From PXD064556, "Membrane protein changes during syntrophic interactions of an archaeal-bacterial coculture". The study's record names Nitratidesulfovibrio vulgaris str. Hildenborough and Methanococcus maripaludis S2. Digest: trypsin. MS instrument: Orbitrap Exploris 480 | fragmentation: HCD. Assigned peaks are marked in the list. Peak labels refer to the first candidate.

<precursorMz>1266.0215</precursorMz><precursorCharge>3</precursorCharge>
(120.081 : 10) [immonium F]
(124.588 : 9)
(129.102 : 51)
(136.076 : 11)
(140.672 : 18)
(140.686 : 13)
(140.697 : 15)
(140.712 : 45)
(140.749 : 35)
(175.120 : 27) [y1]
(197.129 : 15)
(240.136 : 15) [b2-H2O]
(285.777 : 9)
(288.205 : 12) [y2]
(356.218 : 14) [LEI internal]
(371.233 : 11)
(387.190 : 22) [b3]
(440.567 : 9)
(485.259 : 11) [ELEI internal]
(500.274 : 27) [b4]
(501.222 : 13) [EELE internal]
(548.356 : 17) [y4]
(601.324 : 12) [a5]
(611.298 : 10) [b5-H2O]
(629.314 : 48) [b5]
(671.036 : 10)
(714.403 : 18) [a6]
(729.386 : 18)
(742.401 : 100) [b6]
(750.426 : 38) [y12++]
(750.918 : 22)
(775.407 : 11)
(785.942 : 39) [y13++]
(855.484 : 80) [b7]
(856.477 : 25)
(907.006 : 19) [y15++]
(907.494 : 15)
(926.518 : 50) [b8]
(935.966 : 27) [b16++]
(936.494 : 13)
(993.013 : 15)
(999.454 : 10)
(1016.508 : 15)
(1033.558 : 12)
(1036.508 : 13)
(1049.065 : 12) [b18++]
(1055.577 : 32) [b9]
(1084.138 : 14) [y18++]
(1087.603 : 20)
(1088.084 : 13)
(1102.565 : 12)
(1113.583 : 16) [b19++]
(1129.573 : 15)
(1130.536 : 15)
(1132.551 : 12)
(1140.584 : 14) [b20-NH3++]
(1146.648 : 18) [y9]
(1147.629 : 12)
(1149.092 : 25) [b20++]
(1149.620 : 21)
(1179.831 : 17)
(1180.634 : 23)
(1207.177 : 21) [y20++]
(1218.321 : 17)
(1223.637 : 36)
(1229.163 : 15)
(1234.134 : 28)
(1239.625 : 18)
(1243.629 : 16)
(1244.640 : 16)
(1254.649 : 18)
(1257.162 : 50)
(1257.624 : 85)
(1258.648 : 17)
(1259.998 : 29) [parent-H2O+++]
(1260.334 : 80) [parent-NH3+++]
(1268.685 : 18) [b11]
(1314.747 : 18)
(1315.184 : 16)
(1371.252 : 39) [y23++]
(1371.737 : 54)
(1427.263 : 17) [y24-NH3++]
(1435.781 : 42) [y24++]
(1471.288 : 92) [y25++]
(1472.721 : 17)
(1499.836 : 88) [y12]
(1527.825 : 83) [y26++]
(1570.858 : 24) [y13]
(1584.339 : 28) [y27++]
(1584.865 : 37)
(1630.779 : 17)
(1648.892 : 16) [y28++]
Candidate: KEELEILAENVDMDKIILEAPQKNQQVEFILR - confident
Precursor error: +7.9 ppm
Intensity explained: 55%
Precursor neutral mass: 3795.043 Da